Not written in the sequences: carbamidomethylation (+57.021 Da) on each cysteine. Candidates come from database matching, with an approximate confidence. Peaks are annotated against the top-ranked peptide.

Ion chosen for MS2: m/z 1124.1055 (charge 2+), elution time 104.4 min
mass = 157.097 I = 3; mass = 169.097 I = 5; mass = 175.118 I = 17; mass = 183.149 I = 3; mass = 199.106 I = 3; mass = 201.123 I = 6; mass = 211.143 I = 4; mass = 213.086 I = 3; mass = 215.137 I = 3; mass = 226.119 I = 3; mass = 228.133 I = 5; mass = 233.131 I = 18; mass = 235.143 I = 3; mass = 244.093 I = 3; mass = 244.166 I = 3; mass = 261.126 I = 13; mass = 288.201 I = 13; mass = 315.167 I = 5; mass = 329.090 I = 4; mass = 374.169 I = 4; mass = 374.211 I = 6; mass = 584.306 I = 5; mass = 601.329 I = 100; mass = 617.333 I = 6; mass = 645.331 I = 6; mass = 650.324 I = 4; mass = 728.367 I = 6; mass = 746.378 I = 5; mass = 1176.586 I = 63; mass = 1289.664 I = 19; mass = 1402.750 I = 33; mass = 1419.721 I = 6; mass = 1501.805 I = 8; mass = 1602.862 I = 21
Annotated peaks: y1 at 175.118, y2 at 288.201, y5 at 601.329, y10 at 1176.586, y11 at 1289.664, y12 at 1402.750, y13 at 1501.805, y14 at 1602.862, b2 at 261.126, b3 at 374.211, b6 at 645.331, b7 at 746.378, y5-NH3 at 584.306, b7-H2O at 728.367, a2 at 233.131, a6 at 617.333, int GV at 157.097, int LP-CO at 183.149, int PT at 199.106, int VT at 201.123, int LP at 211.143, int DP at 213.086
Proposed sequence: M[Oxidation]ILDGVTVLLPTVYDPSELR (high)
Chemical formula: C101H167N23O32S; Intensity explained: 88%; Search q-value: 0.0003; Order not shown by the fragments: M1-I2, D4-V6, P11-D15, P16-E18

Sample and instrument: The sample derives from Phaeocystis antarctica. The sample was digested using trypsin. Instrument of acquisition: Q Exactive.